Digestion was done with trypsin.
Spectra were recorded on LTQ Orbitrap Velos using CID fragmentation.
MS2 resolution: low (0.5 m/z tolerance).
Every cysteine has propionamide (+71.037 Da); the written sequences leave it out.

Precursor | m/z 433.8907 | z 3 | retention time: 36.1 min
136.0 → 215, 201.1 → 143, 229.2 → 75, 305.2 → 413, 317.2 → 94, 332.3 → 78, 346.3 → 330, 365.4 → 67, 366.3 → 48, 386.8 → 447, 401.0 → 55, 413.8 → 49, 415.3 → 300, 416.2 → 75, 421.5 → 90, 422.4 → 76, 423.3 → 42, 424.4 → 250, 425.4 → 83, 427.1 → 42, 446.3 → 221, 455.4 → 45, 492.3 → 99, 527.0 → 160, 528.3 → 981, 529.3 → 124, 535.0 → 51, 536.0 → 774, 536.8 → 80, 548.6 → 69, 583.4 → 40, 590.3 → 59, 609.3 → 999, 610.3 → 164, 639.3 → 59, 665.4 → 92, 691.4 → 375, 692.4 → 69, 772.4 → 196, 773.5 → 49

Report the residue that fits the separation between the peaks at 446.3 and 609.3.
gap=163.0; residue=tyrosine (Y); residue mass=163.1

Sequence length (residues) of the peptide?
10 residues.

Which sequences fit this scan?
REELYYELGK
Confidence in the match: very high, 99%

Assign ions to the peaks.
609.3 (y5), 528.3 (b4), 386.8 (y6++), 305.2 (y5++), 691.4 (b5), 346.3 (b5++), 415.3 (b3), 446.3 (y4), 136.0 (immonium Y), 772.4 (y6), 610.3 (y5 M+1), 529.3 (b4 M+1), 492.3 (b7++), 317.2 (y3), 416.2 (b3 M+1), 692.4 (b5 M+1), 773.5 (y6 M+1)

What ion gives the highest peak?
The ion y5 accounts for m/z 609.3: the last 5 residues (YELGK), charge 1+.

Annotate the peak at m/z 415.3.
The ion observed at m/z 415.3 is b3. It represents the first 3 residues (REE), charge 1+.

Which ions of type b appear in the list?
b3, b4, b5 and b7.